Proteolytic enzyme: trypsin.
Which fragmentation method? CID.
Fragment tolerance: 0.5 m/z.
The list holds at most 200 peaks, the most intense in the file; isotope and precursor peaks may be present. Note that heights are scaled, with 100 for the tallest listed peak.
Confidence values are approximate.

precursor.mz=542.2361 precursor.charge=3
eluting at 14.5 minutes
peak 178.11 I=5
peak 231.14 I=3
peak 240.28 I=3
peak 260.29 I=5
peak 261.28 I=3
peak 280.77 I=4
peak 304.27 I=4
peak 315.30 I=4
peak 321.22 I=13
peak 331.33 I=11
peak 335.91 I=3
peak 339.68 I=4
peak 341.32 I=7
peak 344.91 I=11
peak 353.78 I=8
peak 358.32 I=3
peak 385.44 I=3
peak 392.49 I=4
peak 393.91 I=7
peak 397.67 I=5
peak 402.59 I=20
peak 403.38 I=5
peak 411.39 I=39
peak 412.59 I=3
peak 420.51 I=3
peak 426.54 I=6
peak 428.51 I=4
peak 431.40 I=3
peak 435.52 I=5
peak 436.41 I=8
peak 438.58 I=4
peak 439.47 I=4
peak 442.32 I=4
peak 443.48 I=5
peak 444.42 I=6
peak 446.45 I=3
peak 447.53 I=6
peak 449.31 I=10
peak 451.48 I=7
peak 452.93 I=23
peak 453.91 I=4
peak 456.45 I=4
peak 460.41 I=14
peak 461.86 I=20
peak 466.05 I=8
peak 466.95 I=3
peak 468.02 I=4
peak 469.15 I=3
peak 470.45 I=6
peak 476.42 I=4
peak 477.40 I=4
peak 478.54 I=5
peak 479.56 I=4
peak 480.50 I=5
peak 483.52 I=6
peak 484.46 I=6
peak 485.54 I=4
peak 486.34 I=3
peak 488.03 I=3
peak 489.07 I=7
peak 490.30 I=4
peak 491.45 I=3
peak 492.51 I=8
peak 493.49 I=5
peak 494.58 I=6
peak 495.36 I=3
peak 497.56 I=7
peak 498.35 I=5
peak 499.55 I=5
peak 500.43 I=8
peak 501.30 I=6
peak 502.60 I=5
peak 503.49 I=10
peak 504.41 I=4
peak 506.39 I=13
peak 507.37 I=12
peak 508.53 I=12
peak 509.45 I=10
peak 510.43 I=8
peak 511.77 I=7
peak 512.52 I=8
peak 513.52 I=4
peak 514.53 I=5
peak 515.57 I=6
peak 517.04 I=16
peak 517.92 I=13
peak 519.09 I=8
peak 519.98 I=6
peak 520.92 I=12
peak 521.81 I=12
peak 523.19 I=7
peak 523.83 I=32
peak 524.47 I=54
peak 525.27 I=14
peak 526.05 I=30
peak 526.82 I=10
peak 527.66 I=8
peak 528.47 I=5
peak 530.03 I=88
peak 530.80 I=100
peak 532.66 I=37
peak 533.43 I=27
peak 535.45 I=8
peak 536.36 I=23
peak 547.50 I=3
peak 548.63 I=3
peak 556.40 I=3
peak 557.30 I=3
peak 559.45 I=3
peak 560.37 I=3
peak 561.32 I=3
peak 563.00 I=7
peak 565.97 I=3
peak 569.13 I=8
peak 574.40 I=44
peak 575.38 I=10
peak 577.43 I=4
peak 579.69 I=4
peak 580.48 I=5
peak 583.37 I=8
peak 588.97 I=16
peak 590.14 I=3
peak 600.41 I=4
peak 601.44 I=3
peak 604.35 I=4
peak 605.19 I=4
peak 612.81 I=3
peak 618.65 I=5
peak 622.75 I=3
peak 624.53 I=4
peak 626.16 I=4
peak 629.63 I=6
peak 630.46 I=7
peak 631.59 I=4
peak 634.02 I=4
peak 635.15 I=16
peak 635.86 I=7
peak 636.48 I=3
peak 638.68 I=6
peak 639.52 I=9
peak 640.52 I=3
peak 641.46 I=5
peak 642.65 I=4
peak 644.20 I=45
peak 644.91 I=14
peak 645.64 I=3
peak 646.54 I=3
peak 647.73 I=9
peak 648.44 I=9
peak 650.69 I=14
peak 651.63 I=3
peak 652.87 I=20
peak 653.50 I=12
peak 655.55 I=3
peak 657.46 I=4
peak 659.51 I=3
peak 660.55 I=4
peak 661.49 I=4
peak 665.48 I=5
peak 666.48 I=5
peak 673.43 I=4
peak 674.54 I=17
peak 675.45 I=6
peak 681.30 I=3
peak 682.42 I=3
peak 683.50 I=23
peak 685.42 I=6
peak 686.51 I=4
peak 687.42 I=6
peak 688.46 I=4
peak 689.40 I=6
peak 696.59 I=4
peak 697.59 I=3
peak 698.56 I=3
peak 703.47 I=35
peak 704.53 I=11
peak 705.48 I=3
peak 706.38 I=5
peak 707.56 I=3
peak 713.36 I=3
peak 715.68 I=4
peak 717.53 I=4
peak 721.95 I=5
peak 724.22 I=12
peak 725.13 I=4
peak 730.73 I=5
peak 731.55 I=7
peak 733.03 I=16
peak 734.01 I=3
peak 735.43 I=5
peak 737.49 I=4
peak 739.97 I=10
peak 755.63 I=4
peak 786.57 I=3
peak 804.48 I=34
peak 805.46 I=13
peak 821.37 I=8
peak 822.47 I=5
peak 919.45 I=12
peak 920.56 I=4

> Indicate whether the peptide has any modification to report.
Yes. Reportable: carbamidomethylation on C1 and carbamidomethylation on C2.

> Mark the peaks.
- 260.29: y2
- 331.33: y3
- 574.40: y5
- 703.47: y6
- 804.48: y7
- 919.45: y8
- 524.47: y9^2+
- 588.97: y10^2+
- 652.87: y11^2+
- 733.03: y12^2+
- 321.22: b2
- 449.31: b3
- 706.38: b5
- 821.37: b6
- 411.39: b6^2+
- 461.86: b7^2+
- 647.73: b10^2+
- 683.50: b11^2+
- 739.97: b12^2+
- 460.41: y4 or y8^2+
- 536.36: precursor-H2O^3+
- 575.38: y5 M+1
- 704.53: y6 M+1
- 805.46: y7 M+1
- 822.47: b6 M+1
- 920.56: y8 M+1

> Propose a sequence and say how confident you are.
* C[Carbamidomethyl]C[Carbamidomethyl]QKEDTENEALK (very strong, 99%)